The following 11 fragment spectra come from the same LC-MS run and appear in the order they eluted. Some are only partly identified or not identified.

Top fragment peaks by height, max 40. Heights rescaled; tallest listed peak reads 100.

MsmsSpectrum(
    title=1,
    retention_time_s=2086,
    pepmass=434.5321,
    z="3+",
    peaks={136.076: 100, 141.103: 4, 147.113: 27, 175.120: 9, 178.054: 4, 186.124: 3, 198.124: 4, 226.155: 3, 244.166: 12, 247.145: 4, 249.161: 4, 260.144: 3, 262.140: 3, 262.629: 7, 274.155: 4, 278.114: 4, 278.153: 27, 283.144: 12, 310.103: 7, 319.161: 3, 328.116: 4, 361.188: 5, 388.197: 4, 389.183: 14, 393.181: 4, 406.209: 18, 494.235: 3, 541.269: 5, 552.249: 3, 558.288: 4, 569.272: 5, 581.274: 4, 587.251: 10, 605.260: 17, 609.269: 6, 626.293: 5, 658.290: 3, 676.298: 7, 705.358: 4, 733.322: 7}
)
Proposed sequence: KYNYGAETN(-nh3)MK [0.70]
Fragment ions: 136.076 immonium Y; 147.113 y(1); 260.144 y(2)-H2O; 274.155 b(2)-H2O; 278.114 int(YN); 278.153 y(2); 310.103 int(ETN(-nh3)-H2O); 328.116 int(ETN(-nh3)); 388.197 b(3)-H2O; 389.183 b(3)-NH3; 406.209 b(3); 552.249 b(4)-NH3; 569.272 b(4); 587.251 y(10)^2; 605.260 y(5); 609.269 b(5)-NH3; 626.293 b(5); 658.290 y(6)-H2O; 676.298 y(6); 733.322 y(7)

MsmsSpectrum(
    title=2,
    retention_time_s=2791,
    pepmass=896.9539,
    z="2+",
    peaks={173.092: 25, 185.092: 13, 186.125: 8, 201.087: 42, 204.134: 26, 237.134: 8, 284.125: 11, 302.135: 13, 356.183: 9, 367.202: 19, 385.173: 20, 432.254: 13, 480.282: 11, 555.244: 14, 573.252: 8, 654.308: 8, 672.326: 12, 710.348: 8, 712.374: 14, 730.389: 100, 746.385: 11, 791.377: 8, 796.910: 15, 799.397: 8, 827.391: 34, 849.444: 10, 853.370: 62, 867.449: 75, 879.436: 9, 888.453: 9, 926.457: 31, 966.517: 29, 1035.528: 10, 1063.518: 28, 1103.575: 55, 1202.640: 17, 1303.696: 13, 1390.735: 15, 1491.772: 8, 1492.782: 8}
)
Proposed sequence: AETTSTVHVHPH(ox)LYGK [0.55]; else AETTSTVHVHP(ox)HLYGK [0.20]
Fragment ions under the best match: 173.092 a(2); 186.125 y(2)-H2O; 201.087 b(2); 204.134 y(2); 237.134 int(VH); 284.125 b(3)-H2O; 302.135 b(3); 367.202 y(3); 385.173 b(4)-H2O; 480.282 y(4); 573.252 b(6)-H2O; 672.326 b(7)-H2O; 730.389 y(6); 746.385 y(13)^2; 796.910 y(14)^2; 799.397 a(8); 827.391 b(8); 867.449 y(7); 926.457 b(9); 966.517 y(8); 1035.528 a(10); 1063.518 b(10); 1103.575 y(9); 1202.640 y(10); 1303.696 y(11); 1390.735 y(12); 1491.772 y(13); 1492.782 y(13) isotope

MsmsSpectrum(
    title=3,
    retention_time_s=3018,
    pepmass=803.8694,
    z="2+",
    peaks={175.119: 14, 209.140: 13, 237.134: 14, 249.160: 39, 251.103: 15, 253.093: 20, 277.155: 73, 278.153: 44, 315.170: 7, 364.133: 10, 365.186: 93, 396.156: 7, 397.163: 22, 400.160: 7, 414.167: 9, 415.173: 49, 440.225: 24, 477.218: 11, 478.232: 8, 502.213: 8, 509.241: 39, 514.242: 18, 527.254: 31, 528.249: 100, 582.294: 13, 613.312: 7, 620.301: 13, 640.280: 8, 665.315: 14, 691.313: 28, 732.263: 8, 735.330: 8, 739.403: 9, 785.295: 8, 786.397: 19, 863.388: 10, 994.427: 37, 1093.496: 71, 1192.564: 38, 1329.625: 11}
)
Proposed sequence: SW(kyn)HVVMQDESTQR [0.90]
Fragment ions: 175.119 y(1); 397.163 b(3)-H2O; 415.173 b(3); 514.242 b(4); 613.312 b(5); 620.301 y(5); 665.315 y(11)^2; 735.330 y(6); 863.388 y(7); 994.427 y(8); 1093.496 y(9); 1192.564 y(10); 1329.625 y(11)

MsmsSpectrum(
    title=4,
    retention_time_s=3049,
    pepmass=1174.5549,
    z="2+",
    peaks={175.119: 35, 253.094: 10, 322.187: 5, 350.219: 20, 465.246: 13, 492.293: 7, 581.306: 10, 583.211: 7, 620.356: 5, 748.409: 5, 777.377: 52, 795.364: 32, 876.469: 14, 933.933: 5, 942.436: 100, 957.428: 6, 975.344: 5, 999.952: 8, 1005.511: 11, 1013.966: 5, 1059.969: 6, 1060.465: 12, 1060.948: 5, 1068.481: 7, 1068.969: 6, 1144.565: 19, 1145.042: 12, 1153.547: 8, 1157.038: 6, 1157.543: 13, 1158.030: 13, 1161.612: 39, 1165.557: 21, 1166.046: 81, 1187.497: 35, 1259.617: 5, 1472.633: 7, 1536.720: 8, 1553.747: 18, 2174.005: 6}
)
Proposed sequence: VIHDSQN(deam)NYDREQQQGLFR [0.99]
Fragment ions: 175.119 y(1); 253.094 int(HD); 322.187 y(2); 350.219 b(3); 465.246 b(4); 492.293 y(4); 581.306 y(9)^2; 620.356 y(5); 748.409 y(6); 777.377 y(12)^2; 795.364 b(7); 876.469 y(7); 942.436 y(15)^2; 957.428 b(16)^2; 999.952 y(16)^2; 1005.511 y(8); 1013.966 b(17)^2; 1059.969 y(17)-NH3^2; 1060.465 y(17)-NH3^2 isotope; 1068.481 y(17)^2; 1161.612 y(9); 1165.557 p-H2O^2; 1166.046 p-NH3^2; 1187.497 b(10); 1259.617 y(10)-NH3; 1472.633 b(12); 1536.720 y(12)-NH3; 1553.747 y(12); 2174.005 b(18)

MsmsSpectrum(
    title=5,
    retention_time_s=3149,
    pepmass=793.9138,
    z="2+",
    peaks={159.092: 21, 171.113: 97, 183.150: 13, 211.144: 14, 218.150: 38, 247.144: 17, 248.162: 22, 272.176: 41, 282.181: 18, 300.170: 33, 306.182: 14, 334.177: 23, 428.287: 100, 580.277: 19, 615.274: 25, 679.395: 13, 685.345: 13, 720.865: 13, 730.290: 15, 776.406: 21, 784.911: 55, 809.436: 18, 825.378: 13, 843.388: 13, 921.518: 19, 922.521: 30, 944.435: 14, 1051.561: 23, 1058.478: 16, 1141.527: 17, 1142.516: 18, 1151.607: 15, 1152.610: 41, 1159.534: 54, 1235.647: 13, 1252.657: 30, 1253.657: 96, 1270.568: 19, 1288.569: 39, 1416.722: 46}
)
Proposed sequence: (carb)-KYTTELENHPLAK [0.55]
Fragment ions: 218.150 y(2); 282.181 int(PLA); 428.287 y(4); 580.277 b(9)^2; 679.395 y(6); 685.345 b(11)^2; 720.865 b(12)^2; 784.911 p-H2O^2; 921.518 y(8); 1141.527 b(9)-H2O; 1142.516 b(9)-NH3; 1151.607 y(10); 1159.534 b(9); 1235.647 y(11)-NH3; 1252.657 y(11)

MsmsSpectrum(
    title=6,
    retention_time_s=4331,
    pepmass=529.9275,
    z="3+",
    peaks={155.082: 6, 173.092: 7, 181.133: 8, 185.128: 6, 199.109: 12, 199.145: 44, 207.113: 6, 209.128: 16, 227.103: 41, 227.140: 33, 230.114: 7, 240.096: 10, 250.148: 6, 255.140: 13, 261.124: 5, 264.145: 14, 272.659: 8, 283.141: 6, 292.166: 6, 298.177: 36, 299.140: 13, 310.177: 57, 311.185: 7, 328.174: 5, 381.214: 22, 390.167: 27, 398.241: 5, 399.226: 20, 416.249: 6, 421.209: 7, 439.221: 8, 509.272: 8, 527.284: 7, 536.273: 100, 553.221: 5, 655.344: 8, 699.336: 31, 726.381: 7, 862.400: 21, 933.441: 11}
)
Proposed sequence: (ac)-ALATQQAYYPEYK [0.90]
Fragment ions: 155.082 int(AT-H2O); 173.092 int(AT); 185.128 int(LA); 199.109 int(PE-CO); 199.145 a(2); 209.128 b(2)-H2O; 227.103 int(PE); 227.140 b(2); 230.114 int(TQ); 261.124 int(YP); 292.166 y(2)-H2O; 298.177 b(3); 310.177 y(2); 381.214 b(4)-H2O; 390.167 int(YPE); 399.226 b(4); 421.209 y(3)-H2O; 439.221 y(3); 509.272 b(5)-H2O; 527.284 b(5); 536.273 y(4); 655.344 b(6); 699.336 y(5); 726.381 b(7); 862.400 y(6); 933.441 y(7)

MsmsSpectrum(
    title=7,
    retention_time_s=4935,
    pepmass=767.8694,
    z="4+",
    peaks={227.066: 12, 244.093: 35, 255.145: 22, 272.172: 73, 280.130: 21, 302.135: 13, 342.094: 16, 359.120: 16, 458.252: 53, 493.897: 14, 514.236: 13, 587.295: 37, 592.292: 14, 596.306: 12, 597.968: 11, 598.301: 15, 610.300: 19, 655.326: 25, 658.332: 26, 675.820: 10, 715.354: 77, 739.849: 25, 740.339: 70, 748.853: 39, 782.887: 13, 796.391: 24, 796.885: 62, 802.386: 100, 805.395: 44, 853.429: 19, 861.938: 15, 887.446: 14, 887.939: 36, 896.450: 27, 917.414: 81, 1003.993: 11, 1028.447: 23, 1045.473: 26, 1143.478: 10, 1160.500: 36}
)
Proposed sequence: QK(cam)AEVYSHVHMELISVDQDSGAEWPR [0.25]
Fragment ions: 244.093 int(DQ); 255.145 y(2)-NH3; 272.172 y(2); 302.135 int(SVD); 359.120 int(DQD); 458.252 y(3); 514.236 y(9)-H2O^2; 587.295 y(4); 596.306 b(5)-NH3; 610.300 b(10)-NH3^2; 658.332 y(5); 675.820 b(11)-NH3^2; 715.354 y(6); 739.849 b(12)-H2O^2; 740.339 b(12)-NH3^2; 748.853 b(12)^2; 796.391 b(13)-H2O^2; 796.885 b(13)-NH3^2; 802.386 y(7); 805.395 b(13)^2; 853.429 b(14)-NH3^2; 861.938 b(14)^2; 896.450 b(15)-H2O^2; 917.414 y(8); 1003.993 b(17)-NH3^2; 1028.447 y(9)-NH3; 1045.473 y(9); 1143.478 y(10)-NH3; 1160.500 y(10)

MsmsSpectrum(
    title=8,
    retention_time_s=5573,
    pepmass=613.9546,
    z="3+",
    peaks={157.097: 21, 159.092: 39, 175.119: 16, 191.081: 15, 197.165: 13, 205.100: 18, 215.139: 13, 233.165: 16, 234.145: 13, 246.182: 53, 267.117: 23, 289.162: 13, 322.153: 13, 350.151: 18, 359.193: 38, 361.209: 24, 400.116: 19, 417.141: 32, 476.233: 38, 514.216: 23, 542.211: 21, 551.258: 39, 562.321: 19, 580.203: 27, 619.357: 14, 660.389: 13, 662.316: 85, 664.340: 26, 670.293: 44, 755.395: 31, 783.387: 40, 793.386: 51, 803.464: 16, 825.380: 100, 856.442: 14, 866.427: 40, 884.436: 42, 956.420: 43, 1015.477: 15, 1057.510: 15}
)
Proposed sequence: KITD(-h2o)DDLTMYWDDVK [0.25]; else KITDD(-h2o)DLTMYWDDVK [0.25]; else KITDDD(-h2o)LTMYWDDVK [0.25]; else KIT(-h2o)DDDLTMYWDDVK [0.15]
Fragment ions under the best match: 159.092 immonium W; 215.139 int(IT); 246.182 y(2); 322.153 int(YW-CO); 350.151 int(YW); 361.209 y(3); 417.141 int(WDD); 476.233 y(4); 580.203 int(YWDD); 662.316 y(5); 755.395 a(7); 783.387 b(7); 825.380 y(6); 856.442 a(8); 866.427 b(8)-H2O; 884.436 b(8); 956.420 y(7); 1015.477 b(9)

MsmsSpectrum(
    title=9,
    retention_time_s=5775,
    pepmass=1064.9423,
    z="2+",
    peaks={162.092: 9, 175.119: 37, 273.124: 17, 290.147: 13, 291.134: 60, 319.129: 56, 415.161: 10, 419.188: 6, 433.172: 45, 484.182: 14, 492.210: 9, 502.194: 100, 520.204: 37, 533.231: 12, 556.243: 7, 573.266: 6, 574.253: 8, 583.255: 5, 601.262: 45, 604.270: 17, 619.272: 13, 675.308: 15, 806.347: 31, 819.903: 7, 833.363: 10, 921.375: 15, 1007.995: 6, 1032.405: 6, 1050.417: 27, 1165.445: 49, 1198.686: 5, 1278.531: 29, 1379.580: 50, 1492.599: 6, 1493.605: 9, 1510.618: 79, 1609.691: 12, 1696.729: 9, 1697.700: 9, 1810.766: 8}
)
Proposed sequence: (+26)-EYNSVMTLDEDMAANEDR [0.90]
Fragment ions: 175.119 y(1); 290.147 y(2); 291.134 a(2); 319.129 b(2); 415.161 b(3)-H2O; 419.188 y(3); 433.172 b(3); 492.210 a(4); 502.194 b(4)-H2O; 520.204 b(4); 533.231 y(4); 601.262 b(5)-H2O; 604.270 y(5); 619.272 b(5); 675.308 y(6); 806.347 y(7); 921.375 y(8); 1032.405 y(9)-H2O; 1050.417 y(9); 1165.445 y(10); 1278.531 y(11); 1379.580 y(12); 1492.599 y(13)-H2O; 1493.605 y(13)-H2O isotope; 1510.618 y(13); 1609.691 y(14); 1696.729 y(15); 1810.766 y(16)

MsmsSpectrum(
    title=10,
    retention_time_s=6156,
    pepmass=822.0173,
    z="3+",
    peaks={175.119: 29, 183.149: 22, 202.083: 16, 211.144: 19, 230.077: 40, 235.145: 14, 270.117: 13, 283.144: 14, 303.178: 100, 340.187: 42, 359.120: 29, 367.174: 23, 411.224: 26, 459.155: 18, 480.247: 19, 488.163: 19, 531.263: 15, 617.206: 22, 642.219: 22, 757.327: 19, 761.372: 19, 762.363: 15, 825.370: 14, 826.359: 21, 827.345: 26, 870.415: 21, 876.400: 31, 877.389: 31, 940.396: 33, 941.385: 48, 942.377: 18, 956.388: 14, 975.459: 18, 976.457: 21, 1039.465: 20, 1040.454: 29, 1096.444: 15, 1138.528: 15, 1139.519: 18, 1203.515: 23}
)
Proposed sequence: NDEEEPLEASFYVDFM(ox)NN(deam)QR [0.65]; else NDEEEPLEASFYVDFM(ox)NNQR isolated at M+1 [0.20]
Fragment ions under the best match: 175.119 y(1); 183.149 int(PL-CO); 202.083 a(2); 211.144 int(PL); 230.077 b(2); 303.178 y(2); 340.187 int(EPL); 359.120 b(3); 411.224 int(PLEA); 488.163 b(4); 617.206 b(5); 826.359 y(6); 827.345 b(7); 941.385 y(7); 956.388 b(8); 976.457 y(8)-CH4SO; 1040.454 y(8); 1096.444 b(10)-H2O; 1139.519 y(9)-CH4SO; 1203.515 y(9)

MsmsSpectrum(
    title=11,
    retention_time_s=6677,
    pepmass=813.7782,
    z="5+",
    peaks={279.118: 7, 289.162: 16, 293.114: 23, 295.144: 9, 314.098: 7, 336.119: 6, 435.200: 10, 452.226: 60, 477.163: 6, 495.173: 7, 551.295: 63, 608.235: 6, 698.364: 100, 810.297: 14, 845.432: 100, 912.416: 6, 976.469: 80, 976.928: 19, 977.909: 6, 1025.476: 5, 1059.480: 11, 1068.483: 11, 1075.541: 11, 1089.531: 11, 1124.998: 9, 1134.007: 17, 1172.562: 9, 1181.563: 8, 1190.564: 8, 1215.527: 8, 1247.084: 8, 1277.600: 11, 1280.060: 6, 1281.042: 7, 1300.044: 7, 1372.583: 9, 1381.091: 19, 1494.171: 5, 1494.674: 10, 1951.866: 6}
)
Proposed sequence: IIYGDSTADTFKHHWYLEPSMYESDVMFFVYNR isolated at M+3 [0.90]
Fragment ions: 279.118 int(MF); 289.162 y(2); 293.114 int(YE); 295.144 int(FF); 336.119 int(YGD); 435.200 y(3)-NH3; 452.226 y(3); 495.173 int(YESD); 551.295 y(4); 608.235 int(PSMYE); 698.364 y(5); 845.432 y(6); 976.469 y(7); 1075.541 y(8); 1172.562 y(9)-H2O; 1181.563 b(20)^2; 1190.564 y(9); 1247.084 b(21)^2; 1277.600 y(10); 1494.171 b(25)^2; 1494.674 b(25)^2 isotope

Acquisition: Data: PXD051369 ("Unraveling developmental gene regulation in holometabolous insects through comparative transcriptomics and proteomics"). The biological material was derived from Bombyx mori. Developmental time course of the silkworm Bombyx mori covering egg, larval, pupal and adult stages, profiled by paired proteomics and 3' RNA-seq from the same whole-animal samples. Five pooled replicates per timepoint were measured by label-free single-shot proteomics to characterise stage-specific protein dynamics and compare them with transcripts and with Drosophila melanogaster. Experimental condition: material: whole animal; time: egg, freshly laid (white); stage: egg. Enzyme used for proteolysis: trypsin. Recorded with HCD fragmentation (instrument: Orbitrap Exploris 480).